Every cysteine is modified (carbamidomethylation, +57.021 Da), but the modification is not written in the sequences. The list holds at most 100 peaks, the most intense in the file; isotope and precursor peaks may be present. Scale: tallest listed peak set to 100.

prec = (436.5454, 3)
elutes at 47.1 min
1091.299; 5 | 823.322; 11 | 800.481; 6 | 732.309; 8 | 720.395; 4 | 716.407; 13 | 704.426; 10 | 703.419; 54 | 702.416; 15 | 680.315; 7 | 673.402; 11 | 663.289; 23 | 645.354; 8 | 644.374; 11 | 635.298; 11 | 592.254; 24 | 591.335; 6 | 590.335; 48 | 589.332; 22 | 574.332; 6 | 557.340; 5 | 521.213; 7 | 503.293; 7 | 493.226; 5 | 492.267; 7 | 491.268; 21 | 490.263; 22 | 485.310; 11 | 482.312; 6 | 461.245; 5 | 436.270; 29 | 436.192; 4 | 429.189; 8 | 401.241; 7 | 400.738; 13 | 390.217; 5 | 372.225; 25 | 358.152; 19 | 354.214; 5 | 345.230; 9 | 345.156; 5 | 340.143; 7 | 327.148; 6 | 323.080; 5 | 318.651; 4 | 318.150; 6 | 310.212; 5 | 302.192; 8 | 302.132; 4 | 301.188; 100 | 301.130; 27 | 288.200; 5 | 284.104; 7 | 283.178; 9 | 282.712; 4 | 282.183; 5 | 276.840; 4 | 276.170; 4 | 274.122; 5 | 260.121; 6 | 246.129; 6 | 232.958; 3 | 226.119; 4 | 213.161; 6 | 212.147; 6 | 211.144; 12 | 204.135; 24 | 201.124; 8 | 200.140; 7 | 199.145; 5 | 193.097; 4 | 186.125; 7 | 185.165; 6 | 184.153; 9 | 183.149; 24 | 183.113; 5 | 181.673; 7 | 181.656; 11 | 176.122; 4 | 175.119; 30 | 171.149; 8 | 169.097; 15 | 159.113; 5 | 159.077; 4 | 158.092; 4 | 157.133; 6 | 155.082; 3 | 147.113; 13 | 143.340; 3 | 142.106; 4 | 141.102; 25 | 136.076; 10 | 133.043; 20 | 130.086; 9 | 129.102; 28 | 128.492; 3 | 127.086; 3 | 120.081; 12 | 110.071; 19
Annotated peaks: 147.113: y1 +K | 204.135: y2 +G | 301.188: y3 +P | 372.225: y4 +A | 485.310: y5 +L | 301.130: b2 +YH | 358.152: b3 +G | 521.213: b4 +Y | 592.254: b5 +A | 663.289: b6 +A | 823.322: b7 +C | 129.102: y1-H2O | 130.086: y1-NH3 | 186.125: y2-H2O | 283.178: y3-H2O | 354.214: y4-H2O | 340.143: b3-H2O | 635.298: a6 | 226.119: int. APG | 429.189: int. HGYA | 110.071: imm(H) | 133.043: imm(C(cam)) | 136.076: imm(Y) | 302.132: b2 M+1 | 302.192: y3 M+1
Proposed peptides:
- YHGYAACLAPGK - 0.99
Formula: C59H86N16O16S
Monoisotopic mass: 1306.6128 Da
Share of listed intensity explained: 38%
Backbone bonds with an ion: 10 of 11
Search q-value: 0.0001
Precursor neutral mass: 1306.614 Da
Probably co-isolated: APLVTVDR, 2+, precursor 435.76. Ions: 169.097: b2 | 175.119: y1 | 282.183: b3 | 490.263: y4 | 589.332: y5 | 702.416: y6

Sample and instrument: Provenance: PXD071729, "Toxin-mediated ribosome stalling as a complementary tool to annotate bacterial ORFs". Organism(s): Mycobacterium tuberculosis H37Rv. The enzyme used for digestion was trypsin. Measurements were performed with Orbitrap Eclipse as the instrument.